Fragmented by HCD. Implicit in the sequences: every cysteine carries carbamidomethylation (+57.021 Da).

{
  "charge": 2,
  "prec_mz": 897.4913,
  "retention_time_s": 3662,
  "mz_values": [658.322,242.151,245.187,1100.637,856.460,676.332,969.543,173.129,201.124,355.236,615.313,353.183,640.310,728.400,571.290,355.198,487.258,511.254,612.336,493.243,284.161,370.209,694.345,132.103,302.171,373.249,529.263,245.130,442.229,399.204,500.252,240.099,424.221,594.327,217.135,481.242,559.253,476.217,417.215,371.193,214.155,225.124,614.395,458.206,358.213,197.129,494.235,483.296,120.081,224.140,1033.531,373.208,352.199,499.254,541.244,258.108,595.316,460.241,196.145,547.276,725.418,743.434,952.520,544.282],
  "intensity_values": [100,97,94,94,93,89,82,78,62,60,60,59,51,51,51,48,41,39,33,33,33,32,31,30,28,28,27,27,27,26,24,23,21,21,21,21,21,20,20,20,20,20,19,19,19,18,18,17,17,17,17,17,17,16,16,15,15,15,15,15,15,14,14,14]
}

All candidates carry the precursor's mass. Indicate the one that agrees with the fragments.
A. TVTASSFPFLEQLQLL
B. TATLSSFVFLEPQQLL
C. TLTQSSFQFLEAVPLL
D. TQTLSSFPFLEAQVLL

TVTASSFPFLEQLQLL, listed as A.

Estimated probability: 99%
Peak annotations: 132.103 y1, 245.187 y2, 373.249 y3, 614.395 y5, 743.434 y6, 1100.637 y9, 201.124 b2, 302.171 b3, 373.208 b4, 460.241 b5, 547.276 b6, 694.345 b7, 355.236 y3-H2O, 725.418 y6-H2O, 284.161 b3-H2O, 355.198 b4-H2O, 442.229 b5-H2O, 529.263 b6-H2O, 676.332 b7-H2O, 1033.531 b10-H2O, 173.129 a2, 353.183 LEQ-H2O internal, 358.213 PFL internal, 370.209 QLQ internal, 371.193 LEQ internal, 483.296 QLQL internal, 487.258 PFLE internal, 499.254 EQLQ internal, 615.313 PFLEQ internal, 728.400 PFLEQL internal, 120.081 imm F